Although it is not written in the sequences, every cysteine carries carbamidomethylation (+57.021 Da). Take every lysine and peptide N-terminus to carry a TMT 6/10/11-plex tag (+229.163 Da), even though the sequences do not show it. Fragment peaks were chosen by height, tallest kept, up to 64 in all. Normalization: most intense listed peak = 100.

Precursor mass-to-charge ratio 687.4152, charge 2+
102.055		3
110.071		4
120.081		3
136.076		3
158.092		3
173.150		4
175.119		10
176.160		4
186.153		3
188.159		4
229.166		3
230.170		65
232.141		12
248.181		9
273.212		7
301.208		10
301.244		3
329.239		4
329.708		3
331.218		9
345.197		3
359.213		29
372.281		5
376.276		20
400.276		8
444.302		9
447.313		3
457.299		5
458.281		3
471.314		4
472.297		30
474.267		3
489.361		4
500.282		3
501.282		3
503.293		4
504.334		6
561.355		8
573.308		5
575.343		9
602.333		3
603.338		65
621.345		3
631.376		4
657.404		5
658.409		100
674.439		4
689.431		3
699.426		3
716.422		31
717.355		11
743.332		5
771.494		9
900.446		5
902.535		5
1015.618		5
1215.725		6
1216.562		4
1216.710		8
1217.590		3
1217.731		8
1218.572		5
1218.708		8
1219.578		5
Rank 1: ELMIPGGAK
Match confidence: 99%
Formula: C56[13C]8H110N12[15N]2O16S; Calculated monoisotopic mass: 1372.8154 Da; Error: +0.3 ppm; Explained intensity: 64%; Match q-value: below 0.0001; Protein match: Dihydropyrimidinase-related protein 5 (Dpysl5, Q9JHU0); Taxon: Rattus norvegicus; Measured neutral mass: 1372.816 Da; Residues the ladder does not order: none
Interpreted peaks: Imm-E at 102.055; intact tag at 230.170; y5 2+ at 329.708; a1 at 331.218; b1 at 359.213; y1 at 376.276; a2 at 444.302; y2 at 447.313; b2 at 472.297; y3 at 504.334; y4 at 561.355; a3 at 575.343; b3 at 603.338; y5 at 658.409; b4 at 716.422; y6 at 771.494; y7 at 902.535; y8 at 1015.618

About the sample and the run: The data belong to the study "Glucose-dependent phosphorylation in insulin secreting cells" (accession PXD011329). The sample analysed here came from Rattus norvegicus. Conditions of this sample: strain: INS-1E; material: cell lysate; medium: Krebs-Ringer bicarbonate HEPES buffer; multiplexed conditions: high glucose 16.7 mM and low glucose 2.5 mM at 5, 30 and 60 min. The protease used was trypsin. The instrument was LTQ Orbitrap Elite.